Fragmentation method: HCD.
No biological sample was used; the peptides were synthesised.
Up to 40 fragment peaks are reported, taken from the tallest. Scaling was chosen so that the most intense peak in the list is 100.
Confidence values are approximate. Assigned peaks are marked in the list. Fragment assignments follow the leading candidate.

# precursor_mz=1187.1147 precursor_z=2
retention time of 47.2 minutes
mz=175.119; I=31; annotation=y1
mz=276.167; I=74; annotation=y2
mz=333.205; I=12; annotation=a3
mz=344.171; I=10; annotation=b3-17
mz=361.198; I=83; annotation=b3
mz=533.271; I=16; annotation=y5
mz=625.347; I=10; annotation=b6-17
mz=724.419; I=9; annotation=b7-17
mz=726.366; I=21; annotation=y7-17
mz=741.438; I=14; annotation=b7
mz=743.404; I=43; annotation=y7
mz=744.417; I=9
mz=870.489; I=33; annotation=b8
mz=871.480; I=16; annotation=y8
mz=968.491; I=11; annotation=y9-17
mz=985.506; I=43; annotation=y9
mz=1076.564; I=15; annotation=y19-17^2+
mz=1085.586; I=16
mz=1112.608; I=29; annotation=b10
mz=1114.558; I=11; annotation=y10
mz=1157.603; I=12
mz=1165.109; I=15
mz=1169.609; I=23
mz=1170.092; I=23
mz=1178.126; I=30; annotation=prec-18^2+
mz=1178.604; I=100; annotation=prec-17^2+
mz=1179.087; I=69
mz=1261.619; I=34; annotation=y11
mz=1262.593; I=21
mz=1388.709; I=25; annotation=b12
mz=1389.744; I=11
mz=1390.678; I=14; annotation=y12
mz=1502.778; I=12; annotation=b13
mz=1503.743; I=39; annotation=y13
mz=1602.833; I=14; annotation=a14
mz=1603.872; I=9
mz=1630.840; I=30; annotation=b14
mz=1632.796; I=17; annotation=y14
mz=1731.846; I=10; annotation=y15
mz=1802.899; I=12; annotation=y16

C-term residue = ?
Arginine, R.

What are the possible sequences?
  GFRPIAVELEFENQPLGAETR	99%